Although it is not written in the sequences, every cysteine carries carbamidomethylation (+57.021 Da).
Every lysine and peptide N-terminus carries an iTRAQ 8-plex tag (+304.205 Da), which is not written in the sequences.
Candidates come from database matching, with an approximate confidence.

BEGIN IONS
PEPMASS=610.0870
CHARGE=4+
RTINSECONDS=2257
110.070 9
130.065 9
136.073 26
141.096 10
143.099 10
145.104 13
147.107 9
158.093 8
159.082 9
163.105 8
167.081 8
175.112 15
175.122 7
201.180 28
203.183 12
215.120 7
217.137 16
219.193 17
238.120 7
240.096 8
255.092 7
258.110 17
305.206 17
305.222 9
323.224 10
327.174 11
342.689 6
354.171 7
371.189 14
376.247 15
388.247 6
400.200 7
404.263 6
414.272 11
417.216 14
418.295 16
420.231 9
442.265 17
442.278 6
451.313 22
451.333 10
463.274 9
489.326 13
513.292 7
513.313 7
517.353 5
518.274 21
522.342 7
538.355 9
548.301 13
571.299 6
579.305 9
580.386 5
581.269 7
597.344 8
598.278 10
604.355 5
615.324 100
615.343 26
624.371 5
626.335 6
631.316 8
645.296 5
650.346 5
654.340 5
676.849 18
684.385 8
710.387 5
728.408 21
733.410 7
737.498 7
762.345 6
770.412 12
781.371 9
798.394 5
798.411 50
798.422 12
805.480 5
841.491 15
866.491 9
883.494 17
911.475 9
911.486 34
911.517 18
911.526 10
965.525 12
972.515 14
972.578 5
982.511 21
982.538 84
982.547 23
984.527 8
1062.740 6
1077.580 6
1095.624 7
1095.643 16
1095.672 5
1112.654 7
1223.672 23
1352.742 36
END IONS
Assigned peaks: y1 +R (175.122) | y4 +GAN (417.216) | y5 +T (518.274) | y6 +P (615.324) | y7 +L (728.408) | y8 +I (841.491) | y9 +M (972.515) | b1 +H (442.265) | b2 +A (513.313) | b4 +GN (684.385) | b4(2+) (342.689) | b5 +N (798.411) | b6 +L (911.486) | b7 +A (982.538) | b8 +I (1095.624) | b9 +Q (1223.672) | b10 +E (1352.742) | b11(2+) +I (733.410) | y1-17 (158.093) | y4-17 (400.200) | y7-18 (710.387) | b7-17 (965.525) | a1 (414.272) | immonium H (110.070)
ID: HAGNNLAIQEIMILPTGANR
Est. probability: 0.99
Alternative assignments: none found
Error: -1.0 ppm | Bonds covered: 16 of 19 | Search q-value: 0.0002 | Residues the ladder does not order: G3-N4, G17-N19

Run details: The sample was prepared from Arachis hypogaea. Digestion protease: trypsin. Instrument: TripleTOF 5600.